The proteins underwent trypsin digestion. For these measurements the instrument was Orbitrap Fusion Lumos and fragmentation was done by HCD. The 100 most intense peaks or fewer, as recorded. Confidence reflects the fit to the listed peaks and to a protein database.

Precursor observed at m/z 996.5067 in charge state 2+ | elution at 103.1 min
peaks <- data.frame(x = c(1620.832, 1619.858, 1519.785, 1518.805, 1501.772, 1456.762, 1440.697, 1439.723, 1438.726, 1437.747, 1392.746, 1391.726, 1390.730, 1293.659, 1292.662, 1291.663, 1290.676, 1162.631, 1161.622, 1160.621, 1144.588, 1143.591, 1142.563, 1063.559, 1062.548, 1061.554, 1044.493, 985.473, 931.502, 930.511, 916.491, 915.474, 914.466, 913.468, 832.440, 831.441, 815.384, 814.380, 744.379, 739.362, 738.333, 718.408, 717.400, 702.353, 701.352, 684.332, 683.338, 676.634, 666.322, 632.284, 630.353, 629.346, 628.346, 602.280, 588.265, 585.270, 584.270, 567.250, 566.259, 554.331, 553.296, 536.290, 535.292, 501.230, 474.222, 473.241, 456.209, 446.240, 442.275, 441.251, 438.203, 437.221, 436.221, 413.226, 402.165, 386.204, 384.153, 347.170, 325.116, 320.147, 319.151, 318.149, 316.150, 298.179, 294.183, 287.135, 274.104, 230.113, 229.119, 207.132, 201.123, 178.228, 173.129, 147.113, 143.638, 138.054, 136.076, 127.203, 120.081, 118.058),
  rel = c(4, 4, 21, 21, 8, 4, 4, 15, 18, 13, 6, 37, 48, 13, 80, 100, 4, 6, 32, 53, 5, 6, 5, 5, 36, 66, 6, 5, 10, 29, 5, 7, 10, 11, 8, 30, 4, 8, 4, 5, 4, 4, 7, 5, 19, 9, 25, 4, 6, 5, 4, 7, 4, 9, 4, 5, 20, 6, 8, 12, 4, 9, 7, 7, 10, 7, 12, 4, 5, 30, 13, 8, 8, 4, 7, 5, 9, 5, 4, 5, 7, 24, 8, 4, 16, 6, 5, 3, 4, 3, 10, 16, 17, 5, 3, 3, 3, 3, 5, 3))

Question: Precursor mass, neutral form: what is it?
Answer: 1990.999 Da, where the mass equals 2 times (m/z − 1.00728).

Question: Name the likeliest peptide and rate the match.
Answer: SLDGTQVMVMVNYIFFK, probability 99%

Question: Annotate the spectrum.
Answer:
120.081	imm F
136.076	imm Y
147.113	y1
173.129	a2
201.123	b2
229.119	int LD
230.113	int TQ
274.104	int DGT
287.135	int GTQ
294.183	y2
316.150	b3
386.204	int GTQV
402.165	int DGTQ
441.251	y3
456.209	b5-H2O
474.222	b5
554.331	y4
584.270	b6-H2O
585.270	b6-H2O 13C
602.280	b6
683.338	b7-H2O
701.352	b7
702.353	b7 13C
717.400	y5
718.408	y5 13C
814.380	b8-H2O
815.384	b8-H2O 13C
831.441	y6
832.440	y6 13C
930.511	y7
1044.493	b10-H2O
1061.554	y8
1143.591	y9-NH3
1144.588	y9-NH3 13C
1160.621	y9
1161.622	y9 13C
1162.631	y9 13C2
1291.663	y10
1292.662	y10 13C
1293.659	y10 13C2
1390.730	y11
1391.726	y11 13C
1501.772	y12-NH3
1518.805	y12